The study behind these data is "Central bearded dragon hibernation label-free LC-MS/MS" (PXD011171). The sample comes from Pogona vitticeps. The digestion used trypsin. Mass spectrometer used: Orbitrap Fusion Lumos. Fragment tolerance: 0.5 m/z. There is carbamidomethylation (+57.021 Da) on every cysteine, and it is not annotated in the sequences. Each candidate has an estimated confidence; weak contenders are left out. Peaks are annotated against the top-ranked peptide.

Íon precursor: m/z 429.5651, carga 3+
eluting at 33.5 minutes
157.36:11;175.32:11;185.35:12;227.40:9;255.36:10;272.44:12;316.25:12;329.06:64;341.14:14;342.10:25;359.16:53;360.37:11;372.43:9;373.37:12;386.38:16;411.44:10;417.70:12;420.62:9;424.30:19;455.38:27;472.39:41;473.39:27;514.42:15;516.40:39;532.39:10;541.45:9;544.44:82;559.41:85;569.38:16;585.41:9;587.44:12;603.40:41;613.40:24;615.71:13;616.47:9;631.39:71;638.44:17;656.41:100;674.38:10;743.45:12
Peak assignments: 175.32 [y1+]; 359.16 [y3+]; 472.39 [y4+]; 559.41 [y5+]; 656.41 [y6+]; 329.06 [y6++]; 743.45 [y7+]; 372.43 [y7++]; 386.38 [b4+]; 544.44 [b6+]; 631.39 [b7+]; 316.25 [b7++]; 541.45 [y5-H2O+]; 613.40 [b7-H2O+]; 455.38 [y4-NH3+ or b5-H2O+]
Candidates, best first:
#1 RSAASASPSLSPR (confidence 0.99)
Chemical formula: C52H91N19O19; Error: -0.3 ppm; Protein match: Auxilin isoform X1 (DNAJC6, A0A6J0UR43); Residues: 660-672; Protein's organism: Pogona vitticeps; Measured neutral mass: 1285.673 Da